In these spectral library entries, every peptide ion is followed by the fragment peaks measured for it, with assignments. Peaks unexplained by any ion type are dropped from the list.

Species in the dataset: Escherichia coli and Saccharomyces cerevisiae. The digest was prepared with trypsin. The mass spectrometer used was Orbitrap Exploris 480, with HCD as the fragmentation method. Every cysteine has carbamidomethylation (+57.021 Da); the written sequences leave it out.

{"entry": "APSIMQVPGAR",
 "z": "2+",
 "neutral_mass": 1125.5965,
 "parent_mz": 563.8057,
 "mz_values": [141.102, 157.097, 167.081, 169.097, 173.129, 175.119, 185.092, 201.123, 226.118, 228.134, 238.118, 256.129, 260.105, 280.166, 298.176, 303.178, 341.218, 351.203, 359.176, 369.213, 383.204, 400.230, 429.214, 472.258, 499.298, 519.776, 528.287, 557.276, 610.328, 627.356, 741.368, 758.397, 871.481, 940.505, 941.493, 958.514, 1055.564],
 "intensity_values": [402, 61, 69, 258, 98, 82, 186, 38, 23, 30, 226, 305, 74, 98, 116, 30, 142, 101, 26, 75, 158, 549, 38, 29, 272, 17, 191, 34, 70, 503, 22, 999, 289, 31, 28, 700, 44],
 "ann": ["a2", "internal PS-CO", "internal PS-H2O", "b2", "internal SI-CO", "y1", "internal PS", "internal SI", "internal PGA", "a3", "b3-H2O", "b3", "internal MQ", "internal PSI-H2O", "internal PSI", "y3", "a4", "b4-H2O", "internal MQV", "b4", "y4-NH3", "y4", "internal PSIM", "internal IMQV", "y5", "y10-NH3 2+", "y10 2+", "internal PSIMQ", "y6-NH3", "y6", "y7-NH3", "y7", "y8", "y9-H2O", "y9-NH3", "y9", "y10"]}
ID confidence: firm

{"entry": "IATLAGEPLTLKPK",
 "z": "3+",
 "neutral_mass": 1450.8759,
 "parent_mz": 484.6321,
 "mz_values": [129.066, 129.102, 147.112, 157.134, 159.076, 173.092, 183.149, 185.128, 187.071, 187.144, 197.127, 211.144, 215.139, 226.155, 242.149, 242.184, 244.165, 258.109, 268.165, 286.176, 294.179, 312.191, 343.194, 357.212, 371.190, 372.261, 381.248, 389.762, 398.768, 425.277, 491.795, 509.307, 527.318, 553.371, 583.858, 586.391, 638.352, 656.355, 699.476, 778.515, 796.529, 982.593, 1053.630],
 "intensity_values": [115, 720, 74, 945, 66, 96, 272, 747, 182, 999, 64, 149, 456, 120, 104, 86, 602, 180, 455, 332, 98, 190, 80, 86, 89, 292, 106, 204, 655, 160, 60, 59, 204, 274, 61, 658, 268, 57, 217, 69, 980, 363, 431],
 "ann": ["internal AG", "y1-H2O", "y1", "a2", "internal GE-CO", "internal AT", "internal PL-CO", "b2", "internal GE", "internal TL-CO", "internal TL-H2O", "internal PL", "internal TL", "y2-H2O", "internal LAG", "internal LK", "y2", "internal AGE", "b3-H2O", "b3", "internal PLT-H2O", "internal PLT", "internal TLAG", "internal ATLA", "internal LAGE", "y3", "b4-H2O", "y7-H2O 2+", "y7 2+", "internal PLTL", "y9 2+", "b6-H2O", "b6", "internal PLTLK", "y11 2+", "y5", "b7-H2O", "b7", "y6", "y7-H2O", "y7", "y9", "y10"]}
ID confidence: firm

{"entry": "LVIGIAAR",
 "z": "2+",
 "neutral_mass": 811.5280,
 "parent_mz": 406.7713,
 "mz_values": [158.093, 171.114, 175.118, 185.165, 213.160, 229.131, 242.149, 246.156, 284.197, 300.165, 313.186, 317.193, 430.280, 487.299, 600.382, 699.453],
 "intensity_values": [30, 41, 103, 827, 310, 25, 25, 18, 37, 60, 21, 84, 64, 646, 999, 75],
 "ann": ["y1-NH3", "internal IG", "y1", "a2", "b2", "y2-NH3", "internal GIA", "y2", "internal IGI", "y3-NH3", "internal GIAA", "y3", "y4", "y5", "y6", "y7"]}
ID confidence: firm

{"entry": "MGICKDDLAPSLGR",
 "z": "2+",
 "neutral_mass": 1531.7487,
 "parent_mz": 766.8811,
 "mz_values": [133.043, 175.119, 189.069, 258.144, 302.154, 344.145, 529.308, 536.290, 600.347, 616.311, 701.364, 701.865, 713.427, 757.883, 820.326, 828.460, 943.482, 1004.456, 1071.582, 1231.604],
 "intensity_values": [245, 314, 254, 131, 149, 123, 721, 124, 366, 422, 99, 120, 429, 164, 97, 485, 999, 157, 521, 342],
 "ann": ["imm(C(cam))", "y1", "b2", "internal SLG", "b3", "internal DDL", "y5", "y10 2+", "y6", "y11 2+", "y13 2+", "y13 2+ isotope", "y7", "precursor-H2O 2+", "b7", "y8", "y9", "b9", "y10", "y11"]}
ID confidence: firm

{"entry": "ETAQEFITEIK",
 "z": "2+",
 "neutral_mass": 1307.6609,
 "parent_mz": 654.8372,
 "mz_values": [120.081, 129.103, 130.086, 147.113, 213.086, 231.097, 260.196, 284.126, 301.150, 490.288, 541.221, 603.368, 750.445, 879.477, 1078.567],
 "intensity_values": [956, 784, 505, 999, 420, 428, 412, 350, 231, 663, 293, 269, 512, 565, 384],
 "ann": ["imm(F)", "y1-H2O", "y1-NH3", "y1", "b2-H2O", "b2", "y2", "b3-H2O", "internal TAQ", "y4", "b5-H2O", "y5", "y6", "y7", "y9"]}
ID confidence: firm